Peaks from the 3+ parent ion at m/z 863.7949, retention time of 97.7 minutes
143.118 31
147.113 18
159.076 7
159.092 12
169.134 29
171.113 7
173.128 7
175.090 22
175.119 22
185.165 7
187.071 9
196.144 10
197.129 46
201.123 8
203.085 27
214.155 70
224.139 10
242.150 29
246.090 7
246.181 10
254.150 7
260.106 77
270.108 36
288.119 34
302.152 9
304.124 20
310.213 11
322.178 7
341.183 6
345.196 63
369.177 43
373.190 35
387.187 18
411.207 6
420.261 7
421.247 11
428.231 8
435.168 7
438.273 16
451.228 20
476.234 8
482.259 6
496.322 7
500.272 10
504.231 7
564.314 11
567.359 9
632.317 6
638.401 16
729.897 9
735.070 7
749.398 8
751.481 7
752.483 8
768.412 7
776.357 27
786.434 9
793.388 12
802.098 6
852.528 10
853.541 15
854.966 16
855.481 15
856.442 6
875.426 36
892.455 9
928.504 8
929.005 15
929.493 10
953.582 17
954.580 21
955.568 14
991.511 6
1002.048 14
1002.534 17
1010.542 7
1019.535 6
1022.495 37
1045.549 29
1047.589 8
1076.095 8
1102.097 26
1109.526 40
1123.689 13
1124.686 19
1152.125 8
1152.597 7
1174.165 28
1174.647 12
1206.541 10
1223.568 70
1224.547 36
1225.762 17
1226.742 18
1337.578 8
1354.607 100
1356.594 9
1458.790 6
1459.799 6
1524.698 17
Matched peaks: 147.11 y1 +K; 246.18 y2 +V; 1174.65 y11; 1458.79 y14 +LNG; 729.90 y14²⁺; 786.43 y15²⁺ +I; 854.97 y16²⁺ +H; 928.50 y17²⁺ +F; 1045.55 y19²⁺ +SF; 1102.10 y20²⁺ +L; 187.07 b2 +DA; 288.12 b3 +T; 387.19 b4 +V; 500.27 b5 +L; 373.19 y7-H2O²⁺; 270.11 b3-H2O; 369.18 b4-H2O; 482.26 b5-H2O; 159.08 a2; 929.01 y17²⁺ 13C; 1459.80 y14 13C
First choice: DATVLSFFHILNGAALRGETETVK, probability 99%
Theoretical neutral mass: 2588.3599 Da
Explained intensity: 20%
Measured neutral mass: 2588.363 Da
Order not shown by the fragments: D1-A2, S6-F7, L11-G13, A14-T22
Probable second peptide in the scan: QIPVLQTNNGPSLTGLTTIAAHLVK, charge 3, m/z 862.83; its peaks: 242.15 b2; 438.27 b4; 496.32 y4; 567.36 y5; 638.40 y6; 751.48 y7; 852.53 y8; 953.58 y9; 1123.69 y11

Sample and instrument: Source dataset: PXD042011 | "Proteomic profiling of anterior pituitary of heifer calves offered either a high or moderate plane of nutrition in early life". The sample is from Bos taurus. Recorded for this sample: material: anterior pituitary; time: 21 weeks of age. Protein cleavage by trypsin. Fragmentation by HCD; spectra measured on Q Exactive HF.